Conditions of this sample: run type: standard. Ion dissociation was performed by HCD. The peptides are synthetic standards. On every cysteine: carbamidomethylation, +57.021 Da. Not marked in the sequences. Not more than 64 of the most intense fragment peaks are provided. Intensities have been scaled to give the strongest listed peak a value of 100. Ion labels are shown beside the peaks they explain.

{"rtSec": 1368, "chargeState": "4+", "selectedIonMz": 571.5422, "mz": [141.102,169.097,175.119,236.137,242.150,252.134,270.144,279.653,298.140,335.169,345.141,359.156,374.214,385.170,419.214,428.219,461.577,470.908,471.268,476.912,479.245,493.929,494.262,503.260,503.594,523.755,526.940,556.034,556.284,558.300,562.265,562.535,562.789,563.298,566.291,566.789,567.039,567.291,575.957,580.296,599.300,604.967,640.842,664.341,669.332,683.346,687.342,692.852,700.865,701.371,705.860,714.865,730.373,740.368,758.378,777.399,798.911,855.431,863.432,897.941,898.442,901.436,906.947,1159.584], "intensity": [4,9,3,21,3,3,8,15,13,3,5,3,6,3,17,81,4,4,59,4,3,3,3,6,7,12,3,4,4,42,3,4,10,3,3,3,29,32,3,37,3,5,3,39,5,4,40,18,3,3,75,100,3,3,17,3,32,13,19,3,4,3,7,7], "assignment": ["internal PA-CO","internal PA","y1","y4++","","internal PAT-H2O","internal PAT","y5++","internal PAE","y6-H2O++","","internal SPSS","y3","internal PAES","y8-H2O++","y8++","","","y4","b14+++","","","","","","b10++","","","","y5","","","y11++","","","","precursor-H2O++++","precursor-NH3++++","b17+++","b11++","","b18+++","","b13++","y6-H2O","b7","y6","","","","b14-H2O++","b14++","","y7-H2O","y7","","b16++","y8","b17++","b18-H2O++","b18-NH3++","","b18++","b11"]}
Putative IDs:
  RPASPSSPEHLPATPAESPAQR: near certain
Modified residues: none
Elemental formula: C97H155N31O33
Mass error: -0.3 ppm
Bond coverage: 11 of 21
Precursor neutral mass: 2282.140 Da
Order not shown by the fragments: R1-S7, P8-H10, P12-A13, A20-Q21